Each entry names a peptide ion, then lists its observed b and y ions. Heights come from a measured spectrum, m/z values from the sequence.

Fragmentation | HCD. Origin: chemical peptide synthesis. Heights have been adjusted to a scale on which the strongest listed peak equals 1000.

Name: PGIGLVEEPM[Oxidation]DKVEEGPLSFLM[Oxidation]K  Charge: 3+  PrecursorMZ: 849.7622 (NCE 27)
(147.113,163) [y1] (155.081,836) [b2] (268.166,645) [b3] (294.148,377) [y2] (325.187,549) [b4]
(407.232,215) [y3] (426.238,43) [y7^2] (438.271,831) [b5] (537.340,638) [b6] (554.301,128) [y4]
(641.333,192) [y5] (666.382,328) [b7] (691.355,380) [b13^2] (697.373,117) [y12^2] (755.877,202) [b14^2]
(795.425,1000) [b8] (820.398,193) [b15^2] (848.909,209) [b16^2] (851.470,377) [y7] (876.931,781) [y15^2]
(908.491,736) [y8] (941.452,233) [y16^2] (953.977,102) [b18^2] (1005.974,539) [y17^2] (1037.534,297) [y9]
(1039.513,98) [b10] (1055.508,575) [y18^2] (1112.050,118) [y19^2] (1140.561,538) [y20^2] (1154.540,132) [b11]
(1166.576,361) [y10] (1197.103,93) [y21^2] (1201.087,88) [b22^2] (1225.613,182) [y22^2] (1265.645,180) [y11]

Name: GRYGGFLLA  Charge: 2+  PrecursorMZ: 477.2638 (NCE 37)
(203.139,266) [y2] (214.130,42) [b2] (319.656,13) [b6^2] (376.198,7) [b7^2] (377.193,8) [b3]
(434.215,14) [b4] (491.236,93) [b5] (638.305,1000) [b6] (751.389,858) [b7] (864.473,32) [b8]

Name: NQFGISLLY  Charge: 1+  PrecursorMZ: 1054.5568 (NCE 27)
(182.081,4) [y1] (243.109,751) [b2] (295.165,71) [y2] (390.177,417) [b3] (408.249,23) [y3]
(447.199,1000) [b4] (495.281,28) [y4] (560.283,514) [b5] (608.365,18) [y5] (647.315,286) [b6]
(665.387,28) [y6] (760.399,315) [b7] (812.455,105) [y7] (873.483,247) [b8] (940.514,9) [y8]

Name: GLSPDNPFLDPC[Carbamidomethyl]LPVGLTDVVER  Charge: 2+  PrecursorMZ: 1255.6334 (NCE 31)
(171.113,24) [b2] (175.119,73) [y1] (304.162,50) [y2] (403.230,51) [y3] (502.298,123) [y4]
(584.267,75) [b6] (617.325,61) [y5] (718.373,64) [y6] (727.887,30) [y13^2] (828.389,47) [b8]
(888.479,120) [y8] (941.473,65) [b9] (964.003,100) [y17^2] (1056.500,121) [b10] (1084.600,471) [y10]
(1127.065,39) [y20^2] (1197.684,62) [y11] (1357.714,29) [y12] (1426.667,43) [b13] (1454.767,1000) [y13]
(1569.794,290) [y14] (1682.878,63) [y15]

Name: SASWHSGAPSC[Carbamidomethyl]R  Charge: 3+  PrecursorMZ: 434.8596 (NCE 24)
(159.076,219) [b2] (175.119,11) [y1] (246.108,2) [b3] (260.121,274) [y4^2] (295.639,4) [y5^2]
(335.150,15) [y2] (357.154,3) [b7^2] (392.672,18) [b8^2] (422.182,62) [y3] (436.196,309) [y8^2]
(441.199,3) [b9^2] (519.234,288) [y4] (529.235,82) [y9^2] (569.247,12) [b5] (572.751,1000) [y10^2]
(590.271,37) [y5] (608.270,212) [y11^2] (647.293,105) [y6] (713.300,20) [b7] (734.325,196) [y7]
(784.337,57) [b8] (871.384,39) [y8]

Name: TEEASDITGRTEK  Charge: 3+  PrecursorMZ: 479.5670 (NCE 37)
(147.113,130) [y1] (231.098,489) [b2] (276.155,20) [y2] (295.666,6) [y5^2] (346.190,74) [y6^2]
(360.140,61) [b3] (377.203,46) [y3] (402.732,142) [y7^2] (431.177,12) [b4] (460.246,73) [y8^2]
(503.762,170) [y9^2] (533.304,27) [y4] (539.280,110) [y10^2] (590.326,417) [y5] (603.802,42) [y11^2]
(633.236,7) [b6] (668.323,11) [y12^2] (691.373,1000) [y6] (804.457,271) [y7] (919.484,177) [y8]
(1006.516,205) [y9] (1060.491,28) [b10] (1077.553,63) [y10]

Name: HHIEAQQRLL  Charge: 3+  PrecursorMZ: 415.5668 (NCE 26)
(132.102,194) [y1] (194.608,30) [b3^2] (245.186,21) [y2] (259.130,588) [b4^2] (275.125,697) [b2]
(294.648,274) [b5^2] (329.206,34) [y5^2] (358.677,100) [b6^2] (364.724,29) [y6^2] (388.209,273) [b3]
(401.287,211) [y3] (500.757,198) [b8^2] (517.252,452) [b4] (529.346,1000) [y4] (557.299,152) [b9^2]
(588.289,275) [b5] (657.404,352) [y5] (716.347,48) [b6] (728.441,281) [y6] (857.484,30) [y7]

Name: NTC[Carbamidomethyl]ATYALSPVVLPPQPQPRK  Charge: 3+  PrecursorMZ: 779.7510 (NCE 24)
(147.113,160) [y1] (216.098,329) [b2] (376.129,169) [b3] (447.166,240) [b4] (474.275,447) [y8^2]
(530.817,100) [y9^2] (548.213,121) [b5] (625.378,87) [y5] (678.411,298) [y12^2] (711.277,100) [b6]
(721.928,357) [y13^2] (778.470,522) [y14^2] (813.988,642) [y15^2] (850.489,137) [y7] (895.520,588) [y16^2]
(946.044,901) [y17^2] (947.542,1000) [y8] (981.562,588) [y18^2] (1060.626,186) [y9] (1061.578,830) [y19^2]
(1355.816,137) [y12]